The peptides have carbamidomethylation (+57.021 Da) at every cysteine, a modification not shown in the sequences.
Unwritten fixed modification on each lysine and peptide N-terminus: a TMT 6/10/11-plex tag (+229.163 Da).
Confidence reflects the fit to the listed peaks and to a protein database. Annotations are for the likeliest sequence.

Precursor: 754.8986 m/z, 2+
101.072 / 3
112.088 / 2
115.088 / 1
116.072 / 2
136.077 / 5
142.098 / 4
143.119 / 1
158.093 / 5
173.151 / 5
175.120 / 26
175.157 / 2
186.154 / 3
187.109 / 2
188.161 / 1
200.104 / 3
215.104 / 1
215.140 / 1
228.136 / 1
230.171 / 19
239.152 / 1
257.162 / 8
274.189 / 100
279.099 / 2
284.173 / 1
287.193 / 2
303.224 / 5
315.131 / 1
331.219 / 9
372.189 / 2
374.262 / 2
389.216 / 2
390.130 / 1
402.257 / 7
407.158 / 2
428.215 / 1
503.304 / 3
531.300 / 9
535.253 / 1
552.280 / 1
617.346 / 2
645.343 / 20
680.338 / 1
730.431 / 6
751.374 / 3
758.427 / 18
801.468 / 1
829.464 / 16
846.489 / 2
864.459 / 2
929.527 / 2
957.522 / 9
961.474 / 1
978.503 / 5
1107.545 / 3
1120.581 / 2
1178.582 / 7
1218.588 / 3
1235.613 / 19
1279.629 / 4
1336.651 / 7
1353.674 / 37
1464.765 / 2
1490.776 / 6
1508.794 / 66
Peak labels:
- imm Q, 101.072
- imm R-NH3, 112.088
- imm Y, 136.077
- y1-NH3, 158.093
- y1, 175.120
- internal-DV-CO, 187.109
- internal-AQ, 200.104
- internal-DV, 215.104
- internal-NL, 228.136
- whole tag, 230.171
- y2-NH3, 257.162
- y2, 274.189
- internal-YD, 279.099
- a1, 303.224
- internal-AEN, 315.131
- b1, 331.219
- y3-NH3, 372.189
- a2, 374.262
- y3, 389.216
- b2, 402.257
- internal-QYD, 407.158
- internal-AENL, 428.215
- a3, 503.304
- b3, 531.300
- y4-NH3, 535.253
- y4, 552.280
- a4, 617.346
- b4, 645.343
- y5, 680.338
- a5, 730.431
- y6, 751.374
- b5, 758.427
- a6, 801.468
- b6, 829.464
- y7, 864.459
- a7, 929.527
- b7, 957.522
- y8-NH3, 961.474
- y8, 978.503
- y9, 1107.545
- b8, 1120.581
- y10, 1178.582
- b9-NH3, 1218.588
- b9, 1235.613
- p, 1508.794
Candidate: TAENLAQYDVR (almost certain)
Theoretical neutral mass: 1507.7834 Da
Mass error: -0.5 ppm
Protein match: ABC-type transporter, periplasmic component (H16_A0935, Q0KD40)
Protein positions: 145-155
Protein's organism: Cupriavidus necator
Neutral mass: 1507.783 Da
Order not shown by the fragments: none

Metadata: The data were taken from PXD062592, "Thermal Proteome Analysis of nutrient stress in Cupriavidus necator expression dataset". The sample comes from Cupriavidus necator H16. Experimental condition: strain: H16; material: cells. The protease here was trypsin. MS/MS acquired on Q Exactive. Charge deconvolution was applied to those fragments whose charge was readable.